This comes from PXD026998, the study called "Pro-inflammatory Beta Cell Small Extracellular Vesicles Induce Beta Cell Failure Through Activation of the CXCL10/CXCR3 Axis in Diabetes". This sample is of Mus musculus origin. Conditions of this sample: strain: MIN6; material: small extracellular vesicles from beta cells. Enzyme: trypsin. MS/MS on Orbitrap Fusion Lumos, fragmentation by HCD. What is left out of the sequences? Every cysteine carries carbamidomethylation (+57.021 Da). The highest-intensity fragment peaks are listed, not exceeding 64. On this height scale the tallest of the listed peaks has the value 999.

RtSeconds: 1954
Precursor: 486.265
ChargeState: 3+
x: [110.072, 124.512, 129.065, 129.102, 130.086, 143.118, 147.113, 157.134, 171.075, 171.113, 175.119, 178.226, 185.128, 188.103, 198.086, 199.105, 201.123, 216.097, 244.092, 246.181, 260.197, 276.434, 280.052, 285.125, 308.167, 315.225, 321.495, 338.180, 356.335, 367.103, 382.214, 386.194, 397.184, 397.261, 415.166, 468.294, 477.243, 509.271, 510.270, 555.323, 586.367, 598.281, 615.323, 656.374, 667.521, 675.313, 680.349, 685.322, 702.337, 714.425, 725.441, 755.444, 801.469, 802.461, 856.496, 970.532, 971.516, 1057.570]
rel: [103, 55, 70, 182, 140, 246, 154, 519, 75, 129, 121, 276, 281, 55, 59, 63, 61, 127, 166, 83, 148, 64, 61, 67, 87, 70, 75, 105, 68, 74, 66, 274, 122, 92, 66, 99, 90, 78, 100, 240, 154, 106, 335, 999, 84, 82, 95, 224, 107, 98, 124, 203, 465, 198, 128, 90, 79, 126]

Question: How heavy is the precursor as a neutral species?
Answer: In daltons, 1455.773, from (m/z − 1.00728) × 3.

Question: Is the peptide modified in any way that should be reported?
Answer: No, there is none to report.

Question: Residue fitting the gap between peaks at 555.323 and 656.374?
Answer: The spacing comes out at 101.051. That corresponds to threonine (T), residue mass 101.048.

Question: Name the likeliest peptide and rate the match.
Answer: LANTSNTVTSAHIK, 99%

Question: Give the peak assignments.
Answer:
147.113  y1
260.197  y2
397.261  y3
468.294  y4
555.323  y5
656.374  y6
755.444  y7
856.496  y8
970.532  y9
1057.570  y10
185.128  b2
702.337  b7
129.102  y1-18
130.086  y1-17
382.214  b4-18
685.322  b7-17
157.134  a2
188.103  int NT-28
198.086  int NT-18
201.123  int TV
216.097  int NT
397.184  int TSAH
110.072  imm H

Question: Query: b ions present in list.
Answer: b2 and b7.